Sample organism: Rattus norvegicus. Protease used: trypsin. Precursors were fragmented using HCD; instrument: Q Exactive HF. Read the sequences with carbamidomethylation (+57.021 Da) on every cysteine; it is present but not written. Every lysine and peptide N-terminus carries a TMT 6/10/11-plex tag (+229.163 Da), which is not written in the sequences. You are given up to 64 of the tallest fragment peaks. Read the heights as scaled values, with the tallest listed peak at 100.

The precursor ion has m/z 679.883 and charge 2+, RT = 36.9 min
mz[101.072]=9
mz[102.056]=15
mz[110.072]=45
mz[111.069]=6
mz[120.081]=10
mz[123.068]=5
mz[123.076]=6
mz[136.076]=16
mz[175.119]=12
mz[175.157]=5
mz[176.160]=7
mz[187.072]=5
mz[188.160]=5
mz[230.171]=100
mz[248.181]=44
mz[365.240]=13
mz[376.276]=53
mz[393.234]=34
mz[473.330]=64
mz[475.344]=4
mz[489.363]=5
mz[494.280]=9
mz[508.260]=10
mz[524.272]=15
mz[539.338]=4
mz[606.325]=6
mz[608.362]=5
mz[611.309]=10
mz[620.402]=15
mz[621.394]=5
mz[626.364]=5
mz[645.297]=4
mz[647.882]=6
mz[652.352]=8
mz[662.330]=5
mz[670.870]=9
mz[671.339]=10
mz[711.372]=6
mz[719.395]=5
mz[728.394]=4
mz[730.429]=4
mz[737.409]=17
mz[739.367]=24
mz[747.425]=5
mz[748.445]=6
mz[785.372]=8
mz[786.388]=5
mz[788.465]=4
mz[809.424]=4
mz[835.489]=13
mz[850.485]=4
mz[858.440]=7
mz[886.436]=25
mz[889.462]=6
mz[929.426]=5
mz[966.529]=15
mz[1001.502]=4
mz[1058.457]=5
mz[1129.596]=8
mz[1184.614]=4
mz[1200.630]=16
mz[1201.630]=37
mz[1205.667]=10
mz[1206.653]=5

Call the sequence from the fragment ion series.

At charge 2+, a precursor m/z of 679.883 gives a neutral mass of 1357.751 Da.

Stepping through the y ions from the C-terminus, beginning from water plus a proton (19.018):
y1 376.276: +357.258 = K(+229.16)
y2 473.330: +97.054 = P
y3 620.402: +147.072 = F
y5 835.489: +215.087 = tentatively N + T, or Q + S, order unknown
y6 966.529: +131.040 = M
Step from the final y ion to the whole peptide (MH+): 392.23 = Y with the terminal +229.16

b-ion series, N-terminus onward, starting at 1.007 (a proton):
b1 393.234: +392.227 = Y with the terminal +229.16
b2 524.272: +131.038 = M
b3 611.309: +87.037 = S
b4 739.367: +128.058 = Q
b5 886.436: +147.069 = F
Difference between MH+ less water and the last b ion: 454.31 = tentatively K(+229.16) + P, order unknown

The peptide assignment is YMSQFPK, for which the calculated mass is 1357.747 Da.

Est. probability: 0.99
Ions assigned:
- y1, 376.276
- y2, 473.330
- y3, 620.402
- y5, 835.489
- y6, 966.529
- b1, 393.234
- b2, 524.272
- b3, 611.309
- b4, 739.367
- b5, 886.436
- a1, 365.240
- a4, 711.372
- a5, 858.440
- precursor-H2O++, 670.870
- imm(Q), 101.072
- imm(F), 120.081
- imm(Y), 136.076
- tag ion, 230.171